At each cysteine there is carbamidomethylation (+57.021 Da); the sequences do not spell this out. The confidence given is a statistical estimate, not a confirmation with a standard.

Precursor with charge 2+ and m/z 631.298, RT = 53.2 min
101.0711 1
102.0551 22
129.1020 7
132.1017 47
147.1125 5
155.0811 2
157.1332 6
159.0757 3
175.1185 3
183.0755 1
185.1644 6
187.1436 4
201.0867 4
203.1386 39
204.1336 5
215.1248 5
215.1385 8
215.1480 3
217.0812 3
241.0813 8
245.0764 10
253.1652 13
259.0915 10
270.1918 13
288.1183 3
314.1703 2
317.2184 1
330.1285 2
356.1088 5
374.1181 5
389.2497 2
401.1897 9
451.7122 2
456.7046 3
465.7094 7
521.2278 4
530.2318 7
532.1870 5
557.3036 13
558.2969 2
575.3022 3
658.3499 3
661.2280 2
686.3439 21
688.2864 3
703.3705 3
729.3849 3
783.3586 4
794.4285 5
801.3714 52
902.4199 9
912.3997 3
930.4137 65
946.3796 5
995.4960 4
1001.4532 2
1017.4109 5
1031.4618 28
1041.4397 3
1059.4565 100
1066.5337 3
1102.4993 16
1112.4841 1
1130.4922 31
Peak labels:
- imm(E), 102.0551
- y1, 132.1017
- int TG, 159.0757
- int EA-H2O, 183.0755
- int EA, 201.0867
- y2, 203.1386
- int ED-CO, 217.0812
- int EE-H2O, 241.0813
- int ED, 245.0764
- b2-NH3, 253.1652
- int EE, 259.0915
- b2, 270.1918
- int TGE, 288.1183
- y3-H2O, 314.1703
- int EEA, 330.1285
- int EED-H2O, 356.1088
- int EED, 374.1181
- b7^2, 401.1897
- b8-H2O^2, 456.7046
- b8^2, 465.7094
- b9-H2O^2, 521.2278
- b9^2, 530.2318
- b5, 557.3036
- a6, 658.3499
- b6, 686.3439
- b7-H2O, 783.3586
- b7, 801.3714
- a8, 902.4199
- b8-H2O, 912.3997
- b8, 930.4137
- a9, 1031.4618
- b9-H2O, 1041.4397
- b9, 1059.4565
- a10, 1102.4993
- b10-H2O, 1112.4841
- b10, 1130.4922
Proposed peptide: IRTGEEDEEAL, probability 99%
Chemical formula: C51H84N14O23
Theoretical neutral mass: 1260.5834 Da
Backbone bonds with an ion: 7 of 10
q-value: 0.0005
Measured neutral mass: 1260.581 Da

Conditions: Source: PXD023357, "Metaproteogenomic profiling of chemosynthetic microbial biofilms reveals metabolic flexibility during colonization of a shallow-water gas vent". Sample details: organism: microbial mat metagenome (Epsilon- and Gammaproteobacteria); material: filamentous microbial biofilm; setting: shallow-water marine gas vent, about 3 m depth; extract: total protein, Laemmli buffer and urea, in-gel trypsin digest; method: label-free nanoLC-MS/MS, C18, Q Exactive HF, data-dependent acquisition. The digest was prepared with trypsin.